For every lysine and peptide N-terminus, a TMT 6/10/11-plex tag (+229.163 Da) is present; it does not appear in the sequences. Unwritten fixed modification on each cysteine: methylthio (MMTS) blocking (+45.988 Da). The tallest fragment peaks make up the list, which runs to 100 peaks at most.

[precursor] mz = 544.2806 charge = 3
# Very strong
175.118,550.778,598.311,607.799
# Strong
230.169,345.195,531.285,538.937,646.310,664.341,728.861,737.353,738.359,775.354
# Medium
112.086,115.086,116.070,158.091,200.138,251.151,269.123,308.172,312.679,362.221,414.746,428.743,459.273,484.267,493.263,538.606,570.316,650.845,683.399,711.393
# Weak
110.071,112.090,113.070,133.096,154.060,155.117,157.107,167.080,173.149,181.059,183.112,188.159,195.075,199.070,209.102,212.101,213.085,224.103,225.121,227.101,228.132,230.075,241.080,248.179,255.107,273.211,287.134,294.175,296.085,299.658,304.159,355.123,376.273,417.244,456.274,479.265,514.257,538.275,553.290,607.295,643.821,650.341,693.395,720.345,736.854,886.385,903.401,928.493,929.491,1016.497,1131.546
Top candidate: DRNLQEDNLER (confidence 0.99)
PTMs: only the fixed ones
Elemental formula: C63[13C]4H112N21[15N]O25
Monoisotopic mass: 1629.8274 Da
Precursor error: -4.5 ppm
Matched intensity: 68%
Cleavages seen: 9 of 10
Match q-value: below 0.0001
Observed mass: 1629.820 Da
Residues whose order the peaks leave open: L4-Q5
Fragment assignments: 112.09 is immonium R-NH3, 157.11 is y1-H2O+, 158.09 is y1-NH3+, 175.12 is y1+, 200.14 is int NL-CO, 228.13 is int NL, 230.08 is int DN, 230.17 is intact tag, 251.15 is b2++, 287.13 is y2-NH3+, 299.66 is b3-NH3++, 304.16 is y2+, 308.17 is b3++, 345.20 is b1+, 417.24 is y3+, 428.74 is b5++, 484.27 is b2-NH3+, 493.26 is b6++, 514.26 is y4-NH3+, 531.29 is y4+, 538.28 is precursor-H2O+++, 538.61 is precursor-NH3+++, 538.94 is precursor-NH3+++ isotope, 550.78 is b7++, 598.31 is b3-NH3+, 607.80 is b8++, 643.82 is y10++, 646.31 is y5+, 664.34 is b9++, 711.39 is b4-NH3+, 720.35 is b10-NH3++, 728.86 is b10++, 775.35 is y6+, 886.39 is y7-NH3+, 1016.50 is y8+

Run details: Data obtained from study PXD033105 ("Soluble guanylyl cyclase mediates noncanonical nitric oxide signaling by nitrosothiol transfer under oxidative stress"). Species listed for the study: Mus musculus and Rattus norvegicus. The sample was digested using trypsin. The instrument was Q Exactive HF.